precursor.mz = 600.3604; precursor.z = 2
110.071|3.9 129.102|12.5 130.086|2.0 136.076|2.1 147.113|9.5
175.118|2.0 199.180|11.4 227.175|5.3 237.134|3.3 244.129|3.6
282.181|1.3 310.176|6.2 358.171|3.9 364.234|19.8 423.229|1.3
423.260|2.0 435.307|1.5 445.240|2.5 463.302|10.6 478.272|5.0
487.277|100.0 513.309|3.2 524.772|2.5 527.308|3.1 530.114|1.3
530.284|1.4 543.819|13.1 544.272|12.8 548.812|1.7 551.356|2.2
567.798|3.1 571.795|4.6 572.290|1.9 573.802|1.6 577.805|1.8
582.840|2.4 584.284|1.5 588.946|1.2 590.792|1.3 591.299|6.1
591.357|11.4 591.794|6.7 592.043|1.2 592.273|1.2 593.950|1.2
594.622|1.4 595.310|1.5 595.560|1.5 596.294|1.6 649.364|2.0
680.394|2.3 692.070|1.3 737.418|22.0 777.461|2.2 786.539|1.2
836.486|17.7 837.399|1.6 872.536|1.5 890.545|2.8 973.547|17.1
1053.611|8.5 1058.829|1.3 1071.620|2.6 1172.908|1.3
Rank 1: IIHVGEKLYK (99%)
Residues the ladder does not order: none
Peak annotations: 110.071 -> imm. H; 129.102 -> y1-H2O+; 130.086 -> y1-NH3+; 136.076 -> imm. Y; 147.113 -> y1+; 199.180 -> a2+; 227.175 -> b2+; 237.134 -> int. HV; 310.176 -> y2+; 364.234 -> b3+; 423.260 -> y3+; 435.307 -> a4+; 463.302 -> b4+; 478.272 -> y8-H2O++; 487.277 -> y8++; 527.308 -> b9++; 543.819 -> y9++; 551.356 -> y4+; 591.357 -> precursor-H2O++; 649.364 -> b6+; 680.394 -> y5+; 737.418 -> y6+; 777.461 -> b7+; 836.486 -> y7+; 872.536 -> b8-H2O+; 890.545 -> b8+; 973.547 -> y8+; 1053.611 -> b9+

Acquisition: Recorded for this sample: run type: standard. Fragment ions were generated by HCD. The sample consists of synthetic peptides.